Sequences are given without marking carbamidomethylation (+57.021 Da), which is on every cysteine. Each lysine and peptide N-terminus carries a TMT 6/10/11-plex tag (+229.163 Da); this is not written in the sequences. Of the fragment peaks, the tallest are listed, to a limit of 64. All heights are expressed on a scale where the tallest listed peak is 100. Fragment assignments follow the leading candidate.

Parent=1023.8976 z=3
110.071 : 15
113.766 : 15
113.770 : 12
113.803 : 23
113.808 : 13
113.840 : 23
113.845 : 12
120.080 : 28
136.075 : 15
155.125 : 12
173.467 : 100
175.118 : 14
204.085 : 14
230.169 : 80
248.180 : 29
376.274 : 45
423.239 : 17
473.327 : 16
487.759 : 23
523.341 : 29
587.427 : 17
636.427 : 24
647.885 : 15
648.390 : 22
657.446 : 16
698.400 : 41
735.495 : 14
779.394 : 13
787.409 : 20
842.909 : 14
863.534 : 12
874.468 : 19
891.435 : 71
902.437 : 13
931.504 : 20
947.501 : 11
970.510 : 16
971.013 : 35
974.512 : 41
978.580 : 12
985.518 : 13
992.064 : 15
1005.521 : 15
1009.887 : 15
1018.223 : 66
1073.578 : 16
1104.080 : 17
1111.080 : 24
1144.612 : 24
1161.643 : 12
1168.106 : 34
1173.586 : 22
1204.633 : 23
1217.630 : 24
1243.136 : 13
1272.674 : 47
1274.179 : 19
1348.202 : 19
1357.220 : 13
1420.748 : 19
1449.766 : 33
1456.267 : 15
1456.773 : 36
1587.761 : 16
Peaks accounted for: F immonium (120.080) | Y immonium (136.075) | cleaved tag (230.169) | y1+ (376.274) | y2+ (523.341) | b1+ (587.427) | y3+ (636.427) | b6++ (647.885) | b6++ iso1 (648.390) | y4+ (735.495) | b3+ (863.534) | b11++ (931.504) | y6+ (978.580) | p-NH3+++ (1018.223) | y16++ (1104.080) | b14++ (1111.080) | b15++ (1168.106) | b16++ (1217.630) | b17++ (1274.179)
ID: KFEFQRPYGSYVMENVLFK
ID confidence: almost certain
Not ruled out: none in contention
PTMs: only the fixed ones; Formula: C137[13C]12H224N29[15N]3O35S; Calculated monoisotopic mass: 3068.6766 Da; Error: -1.8 ppm; Bonds covered: 10 of 18; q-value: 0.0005; Protein match: 2-methylcitrate dehydratase-like protein (CTHT_0013170, G0S1D1); Protein positions: 339-357; Neutral mass: 3068.671 Da; Stretches of unproven order: F2-E3, F4-R6, P7-Y11, V12-M13

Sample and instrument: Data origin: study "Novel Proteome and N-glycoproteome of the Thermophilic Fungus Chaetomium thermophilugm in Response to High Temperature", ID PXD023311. The sample under study is from Thermochaetoides thermophila. Sample details: strain: CGMCC 3.17990; material: mycelium; medium: CCM medium; time: 3 days growth; temperature: 30, 50 and 55 °C mixed in one TMT set; fraction: 10. The protease here was trypsin. Note that the data were acquired on Q Exactive Plus with HCD fragmentation.